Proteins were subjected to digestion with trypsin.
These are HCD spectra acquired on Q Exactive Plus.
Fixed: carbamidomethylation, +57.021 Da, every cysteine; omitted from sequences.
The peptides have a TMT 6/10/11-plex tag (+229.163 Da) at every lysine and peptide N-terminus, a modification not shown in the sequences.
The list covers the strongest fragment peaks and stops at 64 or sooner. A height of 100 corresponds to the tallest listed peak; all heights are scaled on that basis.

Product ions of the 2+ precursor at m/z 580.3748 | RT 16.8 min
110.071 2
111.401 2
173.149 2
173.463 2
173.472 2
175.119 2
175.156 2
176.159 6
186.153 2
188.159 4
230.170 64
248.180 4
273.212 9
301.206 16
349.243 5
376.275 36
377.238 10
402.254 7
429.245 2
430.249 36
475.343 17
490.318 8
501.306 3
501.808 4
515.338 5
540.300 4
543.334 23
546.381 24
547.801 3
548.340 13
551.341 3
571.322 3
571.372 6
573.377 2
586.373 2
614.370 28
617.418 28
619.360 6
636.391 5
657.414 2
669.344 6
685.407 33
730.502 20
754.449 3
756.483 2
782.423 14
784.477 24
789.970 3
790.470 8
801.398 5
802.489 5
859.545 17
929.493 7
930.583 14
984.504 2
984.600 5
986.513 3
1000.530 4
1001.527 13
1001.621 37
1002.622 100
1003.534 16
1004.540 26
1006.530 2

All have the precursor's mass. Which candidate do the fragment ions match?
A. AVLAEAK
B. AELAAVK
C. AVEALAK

Best fit: B

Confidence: 99%
Marked peaks: 230.170 is intact tag | 430.249 is b2 | 376.275 is y1 | 685.407 is b5 | 617.418 is y4 | 614.370 is b4 | 784.477 is b6 | 546.381 is y3 | 543.334 is b3 | 730.502 is y5 | 475.343 is y2 | 859.545 is y6 | 301.206 is b1 | 273.212 is a1 | 402.254 is a2 | 571.372 is p-H2O^2 | 515.338 is a3 | 756.483 is a6 | 586.373 is a4 | 657.414 is a5